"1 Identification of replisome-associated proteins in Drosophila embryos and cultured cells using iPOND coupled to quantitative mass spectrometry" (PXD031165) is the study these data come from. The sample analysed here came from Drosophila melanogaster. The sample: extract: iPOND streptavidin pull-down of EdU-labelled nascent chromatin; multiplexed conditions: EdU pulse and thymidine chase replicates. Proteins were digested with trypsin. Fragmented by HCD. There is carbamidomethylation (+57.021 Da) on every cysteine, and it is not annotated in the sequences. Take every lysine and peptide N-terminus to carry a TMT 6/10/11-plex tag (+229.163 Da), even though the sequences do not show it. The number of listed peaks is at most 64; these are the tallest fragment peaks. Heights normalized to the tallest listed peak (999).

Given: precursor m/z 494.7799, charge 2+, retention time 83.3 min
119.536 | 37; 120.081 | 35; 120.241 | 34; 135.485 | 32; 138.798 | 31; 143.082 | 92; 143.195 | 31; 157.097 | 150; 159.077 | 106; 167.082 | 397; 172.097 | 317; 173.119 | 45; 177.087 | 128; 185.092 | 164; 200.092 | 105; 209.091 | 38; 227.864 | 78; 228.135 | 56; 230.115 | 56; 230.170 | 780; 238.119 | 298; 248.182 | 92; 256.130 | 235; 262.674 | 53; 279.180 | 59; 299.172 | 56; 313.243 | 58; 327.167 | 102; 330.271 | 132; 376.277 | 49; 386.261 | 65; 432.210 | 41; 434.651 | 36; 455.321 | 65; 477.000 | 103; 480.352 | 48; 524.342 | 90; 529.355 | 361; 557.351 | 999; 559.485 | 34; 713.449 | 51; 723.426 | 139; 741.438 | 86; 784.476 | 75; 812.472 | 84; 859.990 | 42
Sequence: VIDSPAAS
Reliability: very weak, 25%
Other contenders: none of these, moderate, 75%
Observed mass: 987.545 Da
Explained peaks:
557.351 b3
230.170 tag ion
529.355 a3
238.119 int. SPA-H2O
256.130 int. SPA
723.426 b5-H2O
177.087 y2
159.077 y2-H2O
327.167 y4-H2O
741.438 b5
812.472 b6
784.476 a6
230.115 y3-H2O
432.210 y5